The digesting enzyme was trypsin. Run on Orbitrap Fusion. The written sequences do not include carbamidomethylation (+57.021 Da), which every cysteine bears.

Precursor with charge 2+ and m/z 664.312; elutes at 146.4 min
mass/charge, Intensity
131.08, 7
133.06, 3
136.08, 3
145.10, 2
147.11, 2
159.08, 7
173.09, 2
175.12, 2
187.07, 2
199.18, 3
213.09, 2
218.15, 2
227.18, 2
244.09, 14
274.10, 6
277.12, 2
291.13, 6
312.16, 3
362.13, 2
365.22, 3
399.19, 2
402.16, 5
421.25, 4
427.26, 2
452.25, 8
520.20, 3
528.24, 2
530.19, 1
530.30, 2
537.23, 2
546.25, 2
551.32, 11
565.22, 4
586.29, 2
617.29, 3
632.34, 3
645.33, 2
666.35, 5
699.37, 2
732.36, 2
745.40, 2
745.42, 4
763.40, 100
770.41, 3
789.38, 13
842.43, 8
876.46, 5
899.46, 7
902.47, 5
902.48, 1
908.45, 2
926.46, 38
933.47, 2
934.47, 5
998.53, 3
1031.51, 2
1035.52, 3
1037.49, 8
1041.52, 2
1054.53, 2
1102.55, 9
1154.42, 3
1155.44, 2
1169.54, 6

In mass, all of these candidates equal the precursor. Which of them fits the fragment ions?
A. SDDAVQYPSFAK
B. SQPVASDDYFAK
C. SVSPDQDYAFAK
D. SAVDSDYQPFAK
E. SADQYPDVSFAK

SADQYPDVSFAK, listed as E. Ion matches (b and y): 4 for A, 3 for B, 3 for C, 5 for D and 13 for E.

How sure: almost certain
Identified fragments:
147.11	y1 +K
218.15	y2 +A
365.22	y3 +F
452.25	y4 +S
551.32	y5 +V
666.35	y6 +D
763.40	y7 +P
926.46	y8 +Y
1169.54	y10 +DQ
159.08	b2 +SA
274.10	b3 +D
402.16	b4 +Q
565.22	b5 +Y
908.45	y8-H2O
1037.49	y9-NH3
131.08	a2
537.23	a5
187.07	internal-AD
213.09	internal-PD
244.09	internal-DQ
312.16	internal-PDV
399.19	internal-PDVS
546.25	internal-PDVSF
617.29	internal-PDVSFA
136.08	Y immonium